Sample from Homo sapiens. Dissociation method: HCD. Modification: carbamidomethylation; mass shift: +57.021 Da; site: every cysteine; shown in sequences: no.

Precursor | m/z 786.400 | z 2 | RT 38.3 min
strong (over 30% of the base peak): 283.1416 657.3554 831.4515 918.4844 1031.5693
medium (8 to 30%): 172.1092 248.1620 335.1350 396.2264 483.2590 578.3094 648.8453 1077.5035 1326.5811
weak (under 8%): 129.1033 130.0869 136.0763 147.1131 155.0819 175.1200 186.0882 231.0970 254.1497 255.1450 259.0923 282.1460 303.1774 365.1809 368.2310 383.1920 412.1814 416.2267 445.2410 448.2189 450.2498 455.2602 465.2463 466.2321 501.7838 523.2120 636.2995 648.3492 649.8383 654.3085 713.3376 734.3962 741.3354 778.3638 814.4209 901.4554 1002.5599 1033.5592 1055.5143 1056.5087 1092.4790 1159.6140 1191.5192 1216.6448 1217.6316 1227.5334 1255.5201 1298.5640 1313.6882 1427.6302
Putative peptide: EEPGQLSPGVQFQR
Estimated confidence: very high, 99%
PTMs: none | Molecular formula: C68H106N20O23 | Monoisotopic mass: 1570.7740 Da | Explained intensity: 72% | Bond coverage: 11 of 13 | Measured neutral mass: 1570.785 Da | Stretches of unproven order: G9-V10
Assignments:
mz,ion
155.0819,int(PG)
175.1200,y1
186.0882,int(GQ)
231.0970,a2
254.1497,int(PGV)
259.0923,b2
283.1416,int(PGQ)
303.1774,y2
396.2264,int(PGQL)
412.1814,int(EPGQ)
416.2267,y7(2+)
450.2498,y3
483.2590,int(PGQLS)
523.2120,b5-H2O
578.3094,y4
636.2995,b6-H2O
648.3492,y12-H2O(2+)
648.8453,y12-NH3(2+)
654.3085,b6
657.3554,y12(2+)
734.3962,y6
741.3354,b7
814.4209,y7-NH3
831.4515,y7
901.4554,y8-NH3
918.4844,y8
1031.5693,y9
1159.6140,y10
1216.6448,y11
1313.6882,y12